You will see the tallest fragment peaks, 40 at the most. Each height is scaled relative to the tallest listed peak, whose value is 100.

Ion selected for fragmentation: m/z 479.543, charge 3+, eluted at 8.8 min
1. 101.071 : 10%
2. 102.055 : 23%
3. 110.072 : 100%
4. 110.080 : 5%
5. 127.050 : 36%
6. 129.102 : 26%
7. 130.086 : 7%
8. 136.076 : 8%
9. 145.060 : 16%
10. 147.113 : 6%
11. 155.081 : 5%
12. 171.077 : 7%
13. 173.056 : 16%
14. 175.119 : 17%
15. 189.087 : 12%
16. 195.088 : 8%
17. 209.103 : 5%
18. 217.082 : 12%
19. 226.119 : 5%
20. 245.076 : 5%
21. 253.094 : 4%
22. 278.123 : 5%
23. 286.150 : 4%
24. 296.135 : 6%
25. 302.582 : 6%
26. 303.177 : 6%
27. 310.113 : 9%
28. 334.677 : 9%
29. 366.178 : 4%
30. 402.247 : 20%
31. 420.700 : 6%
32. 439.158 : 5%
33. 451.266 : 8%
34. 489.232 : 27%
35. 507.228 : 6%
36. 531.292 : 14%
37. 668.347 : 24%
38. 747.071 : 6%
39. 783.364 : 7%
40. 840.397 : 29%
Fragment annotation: 175.119 y1, 303.177 y2, 402.247 y3, 531.292 y4, 668.347 y5, 334.677 y5²⁺, 840.397 y7, 420.700 y7²⁺, 489.232 y8²⁺, 173.056 b2, 286.150 y2-NH3, 145.060 a2, 189.087 ES-CO internal, 195.088 HG internal, 209.103 AH internal, 217.082 ES internal, 245.076 DE internal, 253.094 DH internal, 278.123 SAH-H2O internal, 296.135 SAH internal, 310.113 HGD internal, 366.178 HEV internal, 439.158 GDHE internal, 101.071 Q immonium, 102.055 E immonium, 110.072 H immonium
Assignment: GDESAHGDHEVQR - very strong, 99%
Formula: C56H85N21O24
Theoretical neutral mass: 1435.6076 Da
Share of listed intensity explained: 74%
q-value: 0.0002
Protein match: 26S protease regulatory subunit 7, putative (PF3D7_1311500, Q8IEK3)
Species: Plasmodium falciparum
Observed mass: 1435.607 Da

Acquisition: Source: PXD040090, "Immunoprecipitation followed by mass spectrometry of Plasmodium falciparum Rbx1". The sample was obtained from Plasmodium falciparum 3D7. The peptides result from digestion with trypsin. Instrument used: Q Exactive HF. Fragmentation used: HCD.